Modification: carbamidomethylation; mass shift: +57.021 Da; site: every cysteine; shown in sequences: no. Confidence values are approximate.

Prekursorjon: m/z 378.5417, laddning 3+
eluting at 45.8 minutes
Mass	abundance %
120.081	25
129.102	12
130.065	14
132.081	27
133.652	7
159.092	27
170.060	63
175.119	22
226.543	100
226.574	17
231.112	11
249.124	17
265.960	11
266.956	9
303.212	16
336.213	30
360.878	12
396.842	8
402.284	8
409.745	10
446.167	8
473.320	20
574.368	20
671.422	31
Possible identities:
1) WEFPTAVKR (0.99)
PTMs: none | Elemental formula: C54H80N14O13 | Theoretical neutral mass: 1132.6029 Da | Precursor error: +0.3 ppm | Matched intensity: 40% | Order taken from the database: W1-E2
Peak assignments:
671.422 → y6
336.213 → y6(2+)
159.092 → immonium W
120.081 → immonium F
175.119 → y1
574.368 → y5
473.320 → y4
303.212 → y2
409.745 → y7(2+)
402.284 → y3

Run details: Taxon: Fomitopsis pinicola. Shotgun proteomics compared the brown-rot fungus Fomitopsis pinicola grown in solid-state culture on pine wood under normoxia (air) and anoxia (nitrogen). The aim was to characterise the molecular changes, including wood-degrading enzymes, induced by each atmosphere. The digest was prepared with trypsin. MS/MS acquired on Orbitrap Exploris 480.